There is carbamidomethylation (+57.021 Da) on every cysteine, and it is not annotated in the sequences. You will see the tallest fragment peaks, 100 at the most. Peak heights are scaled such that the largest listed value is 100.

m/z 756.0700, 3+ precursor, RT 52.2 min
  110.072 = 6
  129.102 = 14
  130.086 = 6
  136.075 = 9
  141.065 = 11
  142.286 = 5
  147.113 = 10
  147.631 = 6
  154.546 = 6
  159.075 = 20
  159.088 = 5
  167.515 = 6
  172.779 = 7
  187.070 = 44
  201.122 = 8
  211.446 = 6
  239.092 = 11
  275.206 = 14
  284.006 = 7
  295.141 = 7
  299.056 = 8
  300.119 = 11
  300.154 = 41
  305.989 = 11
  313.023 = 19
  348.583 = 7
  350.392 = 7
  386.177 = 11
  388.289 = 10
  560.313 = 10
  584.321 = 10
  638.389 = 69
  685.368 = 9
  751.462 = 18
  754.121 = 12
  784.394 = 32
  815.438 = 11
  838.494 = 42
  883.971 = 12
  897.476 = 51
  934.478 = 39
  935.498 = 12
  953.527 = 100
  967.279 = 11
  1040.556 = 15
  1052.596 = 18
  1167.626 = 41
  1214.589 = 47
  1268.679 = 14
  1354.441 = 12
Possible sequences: {"GELVTHFLTTDVDSLSYLKK": 0.99}
Elemental formula: C103H164N24O33
Calculated monoisotopic mass: 2265.1893 Da
Matched intensity: 79%
Stretches of unproven order: G1-E2, S16-Y17
Fragment matches:
147.11 y1
275.21 y2
388.29 y3
638.39 y5
751.46 y6
838.49 y7
953.53 y8
1052.60 y9
1167.63 y10
584.32 y10 2+
1268.68 y11
685.37 y12 2+
815.44 y14 2+
883.97 y15 2+
934.48 y16 2+
1040.56 y18 2+
187.07 b2
300.15 b3
784.39 b7
897.48 b8
1214.59 b11
129.10 y1-H2O
130.09 y1-NH3
935.50 y8-H2O
159.08 a2
201.12 internal VT
110.07 H immonium
136.08 Y immonium

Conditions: The specimen is from Homo sapiens. Protein cleavage by trypsin. The fragmentation method was HCD.